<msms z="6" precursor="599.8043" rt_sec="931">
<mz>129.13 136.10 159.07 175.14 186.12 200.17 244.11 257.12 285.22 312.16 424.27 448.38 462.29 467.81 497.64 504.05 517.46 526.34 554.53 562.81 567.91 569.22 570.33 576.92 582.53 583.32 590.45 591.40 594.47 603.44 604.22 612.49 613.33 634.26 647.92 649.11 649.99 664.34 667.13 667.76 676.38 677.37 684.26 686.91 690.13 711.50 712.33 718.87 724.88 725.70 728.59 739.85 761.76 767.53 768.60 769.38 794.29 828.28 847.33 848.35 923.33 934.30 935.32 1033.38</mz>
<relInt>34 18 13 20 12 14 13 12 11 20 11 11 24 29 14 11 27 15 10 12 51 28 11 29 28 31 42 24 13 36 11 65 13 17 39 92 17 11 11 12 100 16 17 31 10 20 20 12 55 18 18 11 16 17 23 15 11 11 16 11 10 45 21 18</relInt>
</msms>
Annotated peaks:
* 175.14 = y1 +R
* 312.16 = y2 +H
* 569.22 = y4 +KE
* 684.26 = y5 +D
* 847.33 = y6 +Y
* 934.30 = y7 +S
* 467.81 = y7^2
* 1033.38 = y8 +V
* 739.85 = y13^2
* 649.11 = y18^3
* 686.91 = y19^3 +I
* 724.88 = y20^3 +N
* 767.53 = y22^3 +GA
* 129.13 = b2 +GA
* 186.12 = b3 +G
* 285.22 = b4 +V
* 462.29 = b10^2
* 526.34 = b12^2 +AG
* 576.92 = b13^2 +T
* 612.49 = b14^2 +A
* 647.92 = b15^2 +A
* 676.38 = b16^2 +G
* 424.27 = y6^2 or y3-17
* 517.46 = y8^2 or b12-18^2
* 136.10 = imm(Y)
* 570.33 = y4 M+1
* 848.35 = y6 M+1
* 935.32 = y7 M+1
Proposed peptides: {"GAGVGGHHHLAGTAAGANIGRPGVGASVMVSYDKEHR": "99%"}
Monoisotopic mass: 3592.7818 Da
Precursor error: +0.1 ppm
Intensity explained: 57%
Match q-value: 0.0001
Source protein: Paired amphipathic helix protein Sin3a (Sin3A, A0A0B4K765)
Precursor neutral mass: 3592.782 Da

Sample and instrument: Organisms in this study: Drosophila melanogaster and Homo sapiens. Sample conditions: strain: S2. The peptides result from digestion with trypsin. These spectra were measured on Orbitrap Fusion. MS2 resolution: low (0.5 m/z tolerance).